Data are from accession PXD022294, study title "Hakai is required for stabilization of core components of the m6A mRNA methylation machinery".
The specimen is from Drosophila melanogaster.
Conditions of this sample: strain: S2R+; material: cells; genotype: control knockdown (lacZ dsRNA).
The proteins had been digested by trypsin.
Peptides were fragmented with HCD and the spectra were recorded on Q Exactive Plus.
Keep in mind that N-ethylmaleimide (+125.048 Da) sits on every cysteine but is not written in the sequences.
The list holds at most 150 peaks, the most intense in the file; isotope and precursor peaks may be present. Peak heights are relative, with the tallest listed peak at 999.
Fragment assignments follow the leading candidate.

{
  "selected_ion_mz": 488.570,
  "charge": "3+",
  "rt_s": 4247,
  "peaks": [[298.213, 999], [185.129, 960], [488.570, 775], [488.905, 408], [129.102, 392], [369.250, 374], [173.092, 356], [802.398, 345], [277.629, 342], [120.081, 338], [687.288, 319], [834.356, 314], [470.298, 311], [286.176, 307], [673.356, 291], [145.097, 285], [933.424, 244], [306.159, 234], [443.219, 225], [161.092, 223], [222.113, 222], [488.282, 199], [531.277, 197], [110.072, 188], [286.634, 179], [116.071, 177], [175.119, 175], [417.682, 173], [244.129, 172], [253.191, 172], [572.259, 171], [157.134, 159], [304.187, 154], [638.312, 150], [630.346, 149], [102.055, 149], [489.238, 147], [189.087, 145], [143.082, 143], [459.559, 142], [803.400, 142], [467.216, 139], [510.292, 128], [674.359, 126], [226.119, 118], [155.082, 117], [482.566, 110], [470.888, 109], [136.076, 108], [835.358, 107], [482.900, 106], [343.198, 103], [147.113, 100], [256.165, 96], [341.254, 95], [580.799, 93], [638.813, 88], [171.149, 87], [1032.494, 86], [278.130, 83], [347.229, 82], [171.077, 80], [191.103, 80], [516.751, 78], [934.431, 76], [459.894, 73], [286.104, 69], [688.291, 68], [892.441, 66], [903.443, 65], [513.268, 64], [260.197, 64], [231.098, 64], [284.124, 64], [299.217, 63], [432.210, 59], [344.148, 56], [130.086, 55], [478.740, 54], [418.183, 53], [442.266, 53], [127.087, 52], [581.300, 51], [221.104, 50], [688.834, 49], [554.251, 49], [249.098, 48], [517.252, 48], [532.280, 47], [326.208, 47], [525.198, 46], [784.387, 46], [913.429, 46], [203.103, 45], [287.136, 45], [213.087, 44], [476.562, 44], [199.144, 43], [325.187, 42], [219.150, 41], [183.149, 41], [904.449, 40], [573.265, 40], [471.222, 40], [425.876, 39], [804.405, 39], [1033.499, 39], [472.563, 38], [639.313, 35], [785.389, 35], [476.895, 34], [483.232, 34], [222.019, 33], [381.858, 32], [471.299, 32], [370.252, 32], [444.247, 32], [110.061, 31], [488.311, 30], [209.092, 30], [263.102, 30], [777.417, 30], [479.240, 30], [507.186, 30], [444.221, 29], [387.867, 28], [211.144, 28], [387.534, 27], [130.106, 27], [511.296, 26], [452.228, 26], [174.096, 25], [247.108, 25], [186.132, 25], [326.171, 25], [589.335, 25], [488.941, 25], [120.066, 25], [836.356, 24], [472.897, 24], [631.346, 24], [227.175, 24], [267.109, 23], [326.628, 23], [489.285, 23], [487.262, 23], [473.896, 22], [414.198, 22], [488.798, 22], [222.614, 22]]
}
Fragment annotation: 175.119 (y1) | 306.159 (y2) | 443.219 (y3) | 222.113 (y3 2+) | 572.259 (y4) | 286.634 (y4 2+) | 687.288 (y5) | 344.148 (y5 2+) | 834.356 (y6) | 417.682 (y6 2+) | 933.424 (y7) | 467.216 (y7 2+) | 1032.494 (y8) | 516.751 (y8 2+) | 580.799 (y9 2+) | 387.534 (y9 3+) | 638.312 (y10 2+) | 425.876 (y10 3+) | 688.834 (y11 2+) | 459.559 (y11 3+) | 189.087 (b2) | 432.210 (b4) | 531.277 (b5) | 630.346 (b6) | 777.417 (b7) | 892.441 (b8) | 554.251 (y4-H2O) | 277.629 (y4-H2O 2+) | 171.077 (b2-H2O) | 286.104 (b3-H2O) | 414.198 (b4-H2O) | 513.268 (b5-H2O) | 161.092 (a2) | 482.566 (precursor-H2O 3+) | 488.570 (precursor 3+) | 343.198 (internal DKV) | 442.266 (internal DKVV) | 444.247 (internal TDKV) | 102.055 (imm E) | 110.072 (imm H) | 120.081 (imm F) | 222.614 (y3 2+ isotope) | 278.130 (y4-H2O 2+ isotope) | 287.136 (y4 2+ isotope) | 387.867 (y9 3+ isotope) | 418.183 (y6 2+ isotope) | 444.221 (y3 isotope) | 459.894 (y11 3+ isotope) | 482.900 (precursor-H2O 3+ isotope) | 483.232 (precursor-H2O 3+ 2nd isotope) | 488.905 (precursor 3+ isotope) | 489.238 (precursor 3+ 2nd isotope) | 517.252 (y8 2+ isotope) | 532.280 (b5 isotope) | 573.265 (y4 isotope) | 581.300 (y9 2+ isotope) | 631.346 (b6 isotope) | 638.813 (y10 2+ isotope) | 639.313 (y10 2+ 2nd isotope) | 688.291 (y5 isotope) | 835.358 (y6 isotope) | 836.356 (y6 2nd isotope) | 934.431 (y7 isotope) | 1033.499 (y8 isotope)
Plausible peptides: {"STDKVVFDEHMR": 0.99}
Elemental formula: C62H98N18O21S
Theoretical neutral mass: 1462.6875 Da
Cleavages seen: 11 of 11
Organism: Drosophila melanogaster
Precursor neutral mass: 1462.688 Da
Order taken from the database: none